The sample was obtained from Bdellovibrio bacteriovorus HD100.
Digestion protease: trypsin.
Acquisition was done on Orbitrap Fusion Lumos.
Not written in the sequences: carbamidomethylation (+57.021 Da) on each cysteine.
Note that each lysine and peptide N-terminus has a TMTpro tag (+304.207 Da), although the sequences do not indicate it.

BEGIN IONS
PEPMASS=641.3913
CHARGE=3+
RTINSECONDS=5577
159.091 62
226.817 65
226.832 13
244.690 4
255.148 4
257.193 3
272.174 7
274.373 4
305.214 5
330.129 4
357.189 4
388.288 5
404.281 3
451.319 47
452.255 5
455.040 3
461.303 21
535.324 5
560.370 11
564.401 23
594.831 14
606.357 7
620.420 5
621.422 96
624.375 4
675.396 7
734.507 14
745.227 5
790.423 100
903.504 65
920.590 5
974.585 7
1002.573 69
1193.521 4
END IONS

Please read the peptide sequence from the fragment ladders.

The precursor m/z of 641.3913 at charge 3+ translates to a neutral mass of 1921.152 Da.

We read the y series from the C-terminus, starting from water plus a proton (19.018):
y1 451.319: +432.301 = K(+304.21)
y2 564.401: +113.082 = L/I
y3 621.422: +57.021 = G
y4 734.507: +113.085 = L/I
y5 920.590: +186.083 = W
Last y ion to whole peptide (MH+): 1001.57 = a gap, not read here

We read the b series from the N-terminus, starting from a proton (1.007):
b ion 461.303: +460.296 = possibly R, or G + V, after taking off the terminal +304.21 (order not shown)
b ion 560.370: +99.067 = V
b ion 675.396: +115.026 = D
b ion 790.423: +115.027 = D
b ion 903.504: +113.081 = L/I
b ion 1002.573: +99.069 = V

Combined: [gap 460.296]VDDLVWLGLK. These steps give only the mass of each gap. Any L could be I.

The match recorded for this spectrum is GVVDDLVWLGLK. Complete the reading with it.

[TMTpro]-GV weighs 460.297, for the gap of 460.296.
Its calculated mass is 1921.153 Da, and the precursor gives 1921.152.

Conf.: firm
Identified fragments: [(159.09, "immonium W"), (305.21, "cleaved tag"), (330.13, "int(VDD)"), (357.19, "int(WLG)"), (451.32, "y(1)"), (461.30, "b(2)"), (560.37, "b(3)"), (564.40, "y(2)"), (621.42, "y(3)"), (675.40, "b(4)"), (734.51, "y(4)"), (790.42, "b(5)"), (903.50, "b(6)"), (920.59, "y(5)"), (974.59, "a(7)"), (1002.57, "b(7)")]